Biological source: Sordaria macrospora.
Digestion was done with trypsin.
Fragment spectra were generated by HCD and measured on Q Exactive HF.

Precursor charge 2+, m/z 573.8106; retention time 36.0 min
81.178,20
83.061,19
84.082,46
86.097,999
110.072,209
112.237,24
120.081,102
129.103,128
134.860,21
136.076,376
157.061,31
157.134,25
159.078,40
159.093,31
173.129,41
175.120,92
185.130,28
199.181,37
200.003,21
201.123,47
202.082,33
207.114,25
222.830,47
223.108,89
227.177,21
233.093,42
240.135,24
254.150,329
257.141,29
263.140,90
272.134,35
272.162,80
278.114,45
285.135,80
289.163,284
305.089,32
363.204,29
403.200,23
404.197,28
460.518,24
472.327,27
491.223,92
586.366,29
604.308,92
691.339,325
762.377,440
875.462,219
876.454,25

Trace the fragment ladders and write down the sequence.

With m/z 573.8106 and charge 2+, the precursor has a neutral mass of 1145.607 Da.

y ions: C-terminus first, starting mass water plus a proton (19.018):
y1 175.120: +156.102 = R
y2 289.163: +114.043 = N
y4 491.223: +202.060 = a gap that could be A + M, or D + S
y5 604.308: +113.085 = L/I
y6 691.339: +87.031 = S
y7 762.377: +71.038 = A
y8 875.462: +113.085 = L/I
Spacing between the final y ion and MH+: 271.15 = residues left unassigned

In the b series, reading runs from the N-terminus and begins at a proton (1.007):
b2 159.078: +158.071 = a gap that could be A + S, or G + T
b3 272.162: +113.084 = L/I

Combined: (158.071 Da)LLASL(202.060 Da)NR. These steps give only the mass of each gap. L = Leu or Ile.

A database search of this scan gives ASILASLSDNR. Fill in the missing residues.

The gap of 158.071 is AS, calculated 158.069.
The gap of 202.060 is SD, calculated 202.059.
Whole peptide: calculated 1145.604 Da, measured 1145.607.

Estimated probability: 99%
Assignments: 86.097 Imm-L/I; 157.134 int LA-28; 159.078 b2; 173.129 int SI-28; 175.120 y1; 185.130 int LA; 199.181 int IL-28; 201.123 int SI; 227.177 int IL; 254.150 b3-18; 272.134 y2-17; 272.162 b3; 289.163 y2; 491.223 y4; 604.308 y5; 691.339 y6; 762.377 y7; 875.462 y8